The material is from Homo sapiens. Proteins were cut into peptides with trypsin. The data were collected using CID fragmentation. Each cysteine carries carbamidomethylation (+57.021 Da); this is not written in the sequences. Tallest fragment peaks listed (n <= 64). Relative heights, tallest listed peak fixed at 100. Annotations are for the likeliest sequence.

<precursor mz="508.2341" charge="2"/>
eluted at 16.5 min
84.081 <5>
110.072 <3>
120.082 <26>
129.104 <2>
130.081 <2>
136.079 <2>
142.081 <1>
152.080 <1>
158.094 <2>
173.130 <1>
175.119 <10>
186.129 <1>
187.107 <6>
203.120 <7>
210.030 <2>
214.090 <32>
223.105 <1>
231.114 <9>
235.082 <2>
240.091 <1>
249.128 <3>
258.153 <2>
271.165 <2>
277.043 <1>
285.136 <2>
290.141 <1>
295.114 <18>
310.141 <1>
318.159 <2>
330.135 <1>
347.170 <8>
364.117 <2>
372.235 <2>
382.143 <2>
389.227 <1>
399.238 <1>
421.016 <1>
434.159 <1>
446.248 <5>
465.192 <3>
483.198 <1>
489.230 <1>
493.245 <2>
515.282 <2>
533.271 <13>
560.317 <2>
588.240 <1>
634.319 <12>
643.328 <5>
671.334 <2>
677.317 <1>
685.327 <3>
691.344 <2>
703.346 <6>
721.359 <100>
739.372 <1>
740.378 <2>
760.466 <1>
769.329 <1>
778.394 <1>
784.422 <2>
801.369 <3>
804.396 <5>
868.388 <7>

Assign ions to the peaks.
y(1) 175.119
y(2) 290.141
y(3) 347.170
y(5) 533.271
y(6) 634.319
y(7) 721.359
y(8) 868.388
b(2) 295.114
b(3) 382.143
b(4) 483.198
y(1)-NH3 158.094
y(3)-NH3 330.135
y(7)-H2O 703.346
b(2)-CH4SO 231.114
b(4)-H2O 465.192
internal SV 187.107
immonium F 120.082

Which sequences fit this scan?
FM(ox)STSVGDR [99%]

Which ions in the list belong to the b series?
b2, b3 and b4.

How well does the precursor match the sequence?
The mass error is +9.4 ppm, as the calculated m/z is 508.2293.